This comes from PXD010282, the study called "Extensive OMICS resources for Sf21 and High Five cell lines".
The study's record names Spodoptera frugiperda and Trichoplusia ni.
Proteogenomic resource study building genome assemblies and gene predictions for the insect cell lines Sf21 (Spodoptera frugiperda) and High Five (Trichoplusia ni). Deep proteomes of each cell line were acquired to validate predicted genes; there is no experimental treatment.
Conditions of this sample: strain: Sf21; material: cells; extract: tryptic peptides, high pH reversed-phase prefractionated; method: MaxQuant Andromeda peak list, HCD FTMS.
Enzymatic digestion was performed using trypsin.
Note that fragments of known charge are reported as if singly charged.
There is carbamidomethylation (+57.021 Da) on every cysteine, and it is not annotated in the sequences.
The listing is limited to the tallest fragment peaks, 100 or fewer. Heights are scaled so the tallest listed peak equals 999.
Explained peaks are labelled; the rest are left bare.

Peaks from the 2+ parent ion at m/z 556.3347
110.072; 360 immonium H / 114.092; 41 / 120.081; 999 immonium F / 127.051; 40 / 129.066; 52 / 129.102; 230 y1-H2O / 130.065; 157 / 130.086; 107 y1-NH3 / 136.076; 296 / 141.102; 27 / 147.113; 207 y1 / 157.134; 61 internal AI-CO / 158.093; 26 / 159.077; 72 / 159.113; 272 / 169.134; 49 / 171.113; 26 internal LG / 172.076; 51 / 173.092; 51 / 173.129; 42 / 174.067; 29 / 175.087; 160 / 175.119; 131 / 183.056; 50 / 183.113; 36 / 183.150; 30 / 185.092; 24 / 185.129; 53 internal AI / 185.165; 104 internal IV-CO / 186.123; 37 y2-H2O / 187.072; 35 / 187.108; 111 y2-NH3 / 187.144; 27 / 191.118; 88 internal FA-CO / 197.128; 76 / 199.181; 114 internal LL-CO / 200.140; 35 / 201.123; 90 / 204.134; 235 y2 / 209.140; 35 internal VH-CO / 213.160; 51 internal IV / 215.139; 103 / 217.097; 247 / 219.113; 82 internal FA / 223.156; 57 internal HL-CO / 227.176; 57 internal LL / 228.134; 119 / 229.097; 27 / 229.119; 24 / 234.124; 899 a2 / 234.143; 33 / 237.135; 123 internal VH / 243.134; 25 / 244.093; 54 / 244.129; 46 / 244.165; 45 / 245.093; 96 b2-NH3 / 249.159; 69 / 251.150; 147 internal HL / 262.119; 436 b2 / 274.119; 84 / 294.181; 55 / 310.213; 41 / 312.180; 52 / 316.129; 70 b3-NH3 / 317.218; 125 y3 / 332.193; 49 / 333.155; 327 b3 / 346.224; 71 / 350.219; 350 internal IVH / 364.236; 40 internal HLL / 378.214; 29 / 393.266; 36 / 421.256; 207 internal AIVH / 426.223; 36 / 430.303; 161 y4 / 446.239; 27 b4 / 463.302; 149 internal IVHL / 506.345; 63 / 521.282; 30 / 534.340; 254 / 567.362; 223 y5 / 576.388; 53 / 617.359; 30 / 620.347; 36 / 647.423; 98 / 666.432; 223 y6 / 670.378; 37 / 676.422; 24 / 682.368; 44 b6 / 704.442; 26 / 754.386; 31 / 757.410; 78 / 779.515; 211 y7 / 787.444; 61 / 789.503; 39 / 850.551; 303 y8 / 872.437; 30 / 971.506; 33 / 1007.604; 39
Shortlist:
  NFAIVHLLGK 0.99
Formula: C53H86N14O12 | Monoisotopic mass: 1110.6550 Da | Backbone bonds with an ion: 8 of 9 | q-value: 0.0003 | Protein: Large ribosomal subunit protein bL21m (LOC118267014, A0A2H1WP56) | Species: Spodoptera frugiperda | Residues whose order the peaks leave open: N1-F2